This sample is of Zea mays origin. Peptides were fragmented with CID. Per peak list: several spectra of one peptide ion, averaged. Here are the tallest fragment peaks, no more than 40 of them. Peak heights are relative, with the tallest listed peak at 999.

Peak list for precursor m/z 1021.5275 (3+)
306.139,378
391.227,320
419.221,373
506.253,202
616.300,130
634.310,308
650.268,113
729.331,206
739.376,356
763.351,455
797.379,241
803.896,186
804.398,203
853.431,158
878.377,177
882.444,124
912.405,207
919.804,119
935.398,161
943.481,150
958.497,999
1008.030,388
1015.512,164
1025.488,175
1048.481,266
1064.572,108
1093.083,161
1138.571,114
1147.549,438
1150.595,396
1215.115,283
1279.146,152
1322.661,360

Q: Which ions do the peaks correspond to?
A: 958.497 y17 2+ | 763.351 b7 | 1147.549 b11 | 1150.595 y21 2+ | 1008.030 y18 2+ | 306.139 b3 | 419.221 b4 | 1322.661 y24 2+ | 739.376 y13 2+ | 391.227 a4 | 634.310 b6 | 1215.115 y22 2+ | 1048.481 b10 | 797.379 y7 | 912.405 y8 | 804.398 y14 2+ iso1 | 506.253 b5 | 803.896 y14 2+ | 878.377 b8 | 1025.488 y9 | 1015.512 prec-H2O 3+ | 1093.083 y20 2+ | 935.398 b9 | 853.431 y15 2+ | 1279.146 y23 2+ | 943.481 y26 3+ | 616.300 b6-H2O | 919.804 y25 3+ | 1138.571 y10 | 1064.572 y19 2+

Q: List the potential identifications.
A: YAAISQEN[Deamidated]GLVPIVEPEILLDGEHGIER
Confidence in the match: confident, 99%
Not ruled out: -